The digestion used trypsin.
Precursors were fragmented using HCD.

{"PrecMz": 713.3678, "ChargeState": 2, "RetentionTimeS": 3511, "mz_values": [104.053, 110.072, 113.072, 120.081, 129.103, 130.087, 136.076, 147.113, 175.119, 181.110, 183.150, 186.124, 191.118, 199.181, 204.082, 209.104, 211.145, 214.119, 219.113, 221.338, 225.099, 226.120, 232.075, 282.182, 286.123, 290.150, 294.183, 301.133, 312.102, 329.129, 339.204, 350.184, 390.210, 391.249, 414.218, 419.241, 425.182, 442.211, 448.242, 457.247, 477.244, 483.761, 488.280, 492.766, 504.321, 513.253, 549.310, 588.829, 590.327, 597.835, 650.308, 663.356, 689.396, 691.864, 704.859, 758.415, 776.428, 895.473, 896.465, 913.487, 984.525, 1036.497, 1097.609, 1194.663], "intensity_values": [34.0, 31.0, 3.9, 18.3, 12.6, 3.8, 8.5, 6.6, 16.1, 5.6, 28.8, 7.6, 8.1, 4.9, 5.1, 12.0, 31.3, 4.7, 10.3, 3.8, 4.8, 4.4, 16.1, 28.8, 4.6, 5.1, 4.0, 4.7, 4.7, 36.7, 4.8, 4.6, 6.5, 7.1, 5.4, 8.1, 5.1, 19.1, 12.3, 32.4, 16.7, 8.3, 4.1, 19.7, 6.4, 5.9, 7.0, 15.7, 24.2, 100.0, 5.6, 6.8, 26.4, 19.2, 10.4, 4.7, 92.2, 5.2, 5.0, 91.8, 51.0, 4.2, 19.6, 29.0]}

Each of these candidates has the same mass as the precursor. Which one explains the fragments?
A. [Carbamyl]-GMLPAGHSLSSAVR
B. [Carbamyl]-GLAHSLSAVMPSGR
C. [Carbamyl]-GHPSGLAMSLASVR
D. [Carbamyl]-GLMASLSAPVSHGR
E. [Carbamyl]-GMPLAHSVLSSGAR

E; [Carbamyl]-GMPLAHSVLSSGAR. How many b and y ions does each candidate match? 11 for A, 3 for B, 2 for C, 3 for D and 20 for E.

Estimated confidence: very high
Interpreted peaks:
- imm. M, 104.053
- imm. H, 110.072
- y1, 175.119
- int. AH-CO, 181.110
- int. PL-CO, 183.150
- a2, 204.082
- int. AH, 209.104
- int. PL, 211.145
- int. HS, 225.099
- b2, 232.075
- int. PLA, 282.182
- a3, 301.133
- b3, 329.129
- y4, 390.210
- a4, 414.218
- int. PLAH, 419.241
- b4, 442.211
- y9-H2O(2+), 448.242
- y9(2+), 457.247
- y5, 477.244
- y10-H2O(2+), 483.761
- y10(2+), 492.766
- b5, 513.253
- y11(2+), 549.310
- y12-H2O(2+), 588.829
- y6, 590.327
- y12(2+), 597.835
- b6, 650.308
- y13(2+), 663.356
- y7, 689.396
- precursor-NH3(2+), 704.859
- y8-H2O, 758.415
- y8, 776.428
- y9-H2O, 895.473
- y9-NH3, 896.465
- y9, 913.487
- y10, 984.525
- y11, 1097.609
- y12, 1194.663